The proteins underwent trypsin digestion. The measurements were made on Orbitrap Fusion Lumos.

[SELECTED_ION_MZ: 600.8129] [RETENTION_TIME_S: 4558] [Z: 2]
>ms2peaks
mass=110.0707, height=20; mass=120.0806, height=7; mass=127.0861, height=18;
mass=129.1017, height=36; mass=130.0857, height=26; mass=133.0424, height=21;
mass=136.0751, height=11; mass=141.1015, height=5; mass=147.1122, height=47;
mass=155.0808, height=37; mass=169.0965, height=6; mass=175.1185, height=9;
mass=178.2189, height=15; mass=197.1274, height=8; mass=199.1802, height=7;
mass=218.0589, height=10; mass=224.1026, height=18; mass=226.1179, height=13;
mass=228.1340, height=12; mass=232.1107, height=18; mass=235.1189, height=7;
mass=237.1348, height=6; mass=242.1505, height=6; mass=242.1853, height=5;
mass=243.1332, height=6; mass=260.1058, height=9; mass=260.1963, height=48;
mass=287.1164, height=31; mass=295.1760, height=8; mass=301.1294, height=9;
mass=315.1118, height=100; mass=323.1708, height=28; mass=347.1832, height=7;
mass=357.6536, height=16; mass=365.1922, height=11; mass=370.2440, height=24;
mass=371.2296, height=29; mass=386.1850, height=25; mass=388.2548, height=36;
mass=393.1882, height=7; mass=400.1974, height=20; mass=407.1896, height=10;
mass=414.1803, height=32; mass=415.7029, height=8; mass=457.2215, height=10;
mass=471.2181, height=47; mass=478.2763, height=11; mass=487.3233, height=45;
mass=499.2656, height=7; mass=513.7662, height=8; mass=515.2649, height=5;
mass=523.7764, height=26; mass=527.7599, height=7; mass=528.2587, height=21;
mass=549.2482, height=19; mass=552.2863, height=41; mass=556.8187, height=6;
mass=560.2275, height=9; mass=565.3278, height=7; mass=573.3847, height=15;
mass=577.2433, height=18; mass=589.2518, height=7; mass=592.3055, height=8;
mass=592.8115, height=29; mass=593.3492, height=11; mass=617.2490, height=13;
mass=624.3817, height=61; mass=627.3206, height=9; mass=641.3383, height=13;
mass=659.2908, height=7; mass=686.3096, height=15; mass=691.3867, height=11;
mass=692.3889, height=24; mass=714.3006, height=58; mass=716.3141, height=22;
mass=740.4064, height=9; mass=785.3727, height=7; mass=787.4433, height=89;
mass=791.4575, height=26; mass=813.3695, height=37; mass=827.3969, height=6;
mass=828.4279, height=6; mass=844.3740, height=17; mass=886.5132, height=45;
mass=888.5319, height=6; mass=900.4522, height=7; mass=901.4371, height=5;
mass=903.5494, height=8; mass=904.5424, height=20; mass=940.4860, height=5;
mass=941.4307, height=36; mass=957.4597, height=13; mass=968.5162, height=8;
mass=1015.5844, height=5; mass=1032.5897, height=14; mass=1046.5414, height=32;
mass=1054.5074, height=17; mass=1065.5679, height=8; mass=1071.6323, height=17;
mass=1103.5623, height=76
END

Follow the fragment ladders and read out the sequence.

Precursor m/z = 600.8129, charge = 2+, neutral mass = 1199.611 Da.

The y series goes from the C-terminus, and its starting value is water plus a proton (19.018):
y1 147.1122: +128.0944 = K
y2 260.1963: +113.0841 = L/I
y3 388.2548: +128.0585 = Q
y4 487.3233: +99.0685 = V
y5 624.3817: +137.0584 = H
y6 787.4433: +163.0616 = Y
y7 886.5132: +99.0699 = V
y8 1046.5414: +160.0282 = C(+57.02)
y9 1103.5623: +57.0209 = G
Spacing between the final y ion and MH+: 97.06 = P

Start at 1.007 (a proton) and follow the b series from the N-terminus:
b2 155.0808: +154.0735 = a mass that would fit G + P
b3 315.1118: +160.0310 = C(+57.02)
b4 414.1803: +99.0685 = V
b5 577.2433: +163.0630 = Y
b6 714.3006: +137.0573 = H
b7 813.3695: +99.0689 = V
b8 941.4307: +128.0612 = Q
b9 1054.5074: +113.0767 = L/I
From the last b ion to the whole peptide (MH+ - H2O): 128.10 = K

Record: peptide PGC(cam)VYHVQLK, matched; mass 1199.612 Da, calculated. The masses do not tell L from I, so that choice is not read from the ladders.

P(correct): 0.99
Matched peaks:
| m/z | ion |
|---|---|
| 315.1118 | b3 |
| 787.4433 | y6 |
| 1103.5623 | y9 |
| 624.3817 | y5 |
| 714.3006 | b6 |
| 260.1963 | y2 |
| 471.2181 | b8²⁺ |
| 147.1122 | y1 |
| 487.3233 | y4 |
| 886.5132 | y7 |
| 552.2863 | y9²⁺ |
| 813.3695 | b7 |
| 155.0808 | b2 |
| 129.1017 | y1-H2O |
| 941.4307 | b8 |
| 388.2548 | y3 |
| 1046.5414 | y8 |
| 414.1803 | b4 |
| 287.1164 | a3 |
| 371.2296 | y3-NH3 |
| 523.7764 | y8²⁺ |
| 130.0857 | y1-NH3 |
| 386.1850 | a4 |
| 370.2440 | y3-H2O |
| 528.2587 | YHVQ internal |
| 133.0424 | immonium C(cam) |
| 400.1974 | VYH internal |
| 110.0707 | immonium H |
| 549.2482 | a5 |
| 232.1107 | C(cam)V-CO internal |
| 577.2433 | b5 |
| 127.0861 | a2 |
| 1054.5074 | b9 |
| 357.6536 | b6²⁺ |
| 686.3096 | a6 |
| 228.1340 | VQ internal |
| 478.2763 | HVQL internal |
| 365.1922 | HVQ internal |
| 136.0751 | immonium Y |
| 218.0589 | GC(cam) internal |
| 407.1896 | b7²⁺ |
| 560.2275 | C(cam)VYH internal |
| 301.1294 | YH internal |
| 260.1058 | C(cam)V internal |
| 527.7599 | b9²⁺ |
| 785.3727 | a7 |
| 499.2656 | VYHV internal |
| 237.1348 | HV internal |
| 242.1505 | QL internal |
| 242.1853 | y2-H2O |
| 515.2649 | y8-NH3²⁺ |